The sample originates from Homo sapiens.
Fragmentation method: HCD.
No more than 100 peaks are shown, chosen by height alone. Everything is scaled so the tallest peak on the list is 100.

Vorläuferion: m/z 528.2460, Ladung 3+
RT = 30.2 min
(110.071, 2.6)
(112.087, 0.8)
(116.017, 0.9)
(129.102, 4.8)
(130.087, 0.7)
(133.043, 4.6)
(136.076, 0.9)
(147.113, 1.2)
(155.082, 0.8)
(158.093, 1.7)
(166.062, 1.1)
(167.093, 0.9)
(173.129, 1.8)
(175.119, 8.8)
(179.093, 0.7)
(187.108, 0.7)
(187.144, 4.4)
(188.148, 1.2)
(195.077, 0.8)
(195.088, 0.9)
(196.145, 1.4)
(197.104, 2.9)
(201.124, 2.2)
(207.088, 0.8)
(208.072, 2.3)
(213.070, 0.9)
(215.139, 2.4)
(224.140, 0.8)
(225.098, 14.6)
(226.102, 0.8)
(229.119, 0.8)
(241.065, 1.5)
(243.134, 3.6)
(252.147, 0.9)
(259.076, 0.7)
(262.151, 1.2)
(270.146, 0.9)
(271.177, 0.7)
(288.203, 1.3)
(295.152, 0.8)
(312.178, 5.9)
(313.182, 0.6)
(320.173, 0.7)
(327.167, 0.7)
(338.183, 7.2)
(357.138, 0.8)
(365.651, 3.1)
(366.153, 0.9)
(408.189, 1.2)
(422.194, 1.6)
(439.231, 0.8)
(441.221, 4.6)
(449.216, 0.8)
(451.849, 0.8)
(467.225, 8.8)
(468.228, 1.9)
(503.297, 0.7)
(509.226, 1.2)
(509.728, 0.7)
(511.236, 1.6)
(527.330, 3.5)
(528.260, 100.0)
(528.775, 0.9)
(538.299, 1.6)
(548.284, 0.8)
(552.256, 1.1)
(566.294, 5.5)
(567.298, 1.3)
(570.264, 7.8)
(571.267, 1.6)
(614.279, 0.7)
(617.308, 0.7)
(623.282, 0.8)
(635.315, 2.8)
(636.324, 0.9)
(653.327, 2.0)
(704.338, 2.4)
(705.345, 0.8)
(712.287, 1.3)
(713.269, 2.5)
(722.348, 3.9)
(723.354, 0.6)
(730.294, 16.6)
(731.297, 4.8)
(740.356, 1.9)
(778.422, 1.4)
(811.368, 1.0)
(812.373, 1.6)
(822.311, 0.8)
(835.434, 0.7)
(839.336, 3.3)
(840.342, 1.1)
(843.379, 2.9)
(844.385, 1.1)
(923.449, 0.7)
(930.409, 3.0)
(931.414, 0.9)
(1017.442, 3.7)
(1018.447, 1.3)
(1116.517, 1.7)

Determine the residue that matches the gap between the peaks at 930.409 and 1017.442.
The gap is 87.033, which matches serine (S), residue mass 87.032.

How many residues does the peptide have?
13 residues long.

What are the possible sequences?
SHLEVSSLC(cam)EEHR, very strong

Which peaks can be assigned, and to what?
[(175.119, "y1"), (312.178, "y2"), (441.221, "y3"), (570.264, "y4"), (730.294, "y5"), (365.651, "y5 2+"), (843.379, "y6"), (422.194, "y6 2+"), (930.409, "y7"), (1017.442, "y8"), (509.226, "y8 2+"), (1116.517, "y9"), (623.282, "y10 2+"), (225.098, "b2"), (338.183, "b3"), (467.225, "b4"), (566.294, "b5"), (653.327, "b6"), (327.167, "b6 2+"), (740.356, "b7"), (158.093, "y1-NH3"), (295.152, "y2-NH3"), (552.256, "y4-H2O"), (712.287, "y5-H2O"), (713.269, "y5-NH3"), (357.138, "y5-NH3 2+"), (614.279, "y10-H2O 2+"), (207.088, "b2-H2O"), (320.173, "b3-H2O"), (449.216, "b4-H2O"), (548.284, "b5-H2O"), (635.315, "b6-H2O"), (722.348, "b7-H2O"), (835.434, "b8-H2O"), (197.104, "a2"), (439.231, "a4"), (538.299, "a5"), (173.129, "internal SL-CO"), (187.108, "internal VS"), (201.124, "internal SL"), (215.139, "internal LE-CO"), (229.119, "internal EV"), (243.134, "internal LE"), (110.071, "immonium H"), (112.087, "immonium R-NH3"), (133.043, "immonium C(cam)"), (226.102, "b2 iso1"), (313.182, "y2 iso1"), (366.153, "y5 2+ iso1"), (468.228, "b4 iso1"), (509.728, "y8 2+ iso1"), (567.298, "b5 iso1"), (571.267, "y4 iso1"), (636.324, "b6-H2O iso1"), (723.354, "b7-H2O iso1"), (731.297, "y5 iso1"), (844.385, "y6 iso1"), (931.414, "y7 iso1"), (1018.447, "y8 iso1")]

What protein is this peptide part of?
Mucin-2 (MUC2, Q02817), residues 313 to 325.

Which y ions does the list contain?
y1, y2, y3, y4, y5, y6, y7, y8, y9 and y10.

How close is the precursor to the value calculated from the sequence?
With a calculated m/z of 528.2475, the error comes to -2.8 ppm.

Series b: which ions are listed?
b2, b3, b4, b5, b6 and b7.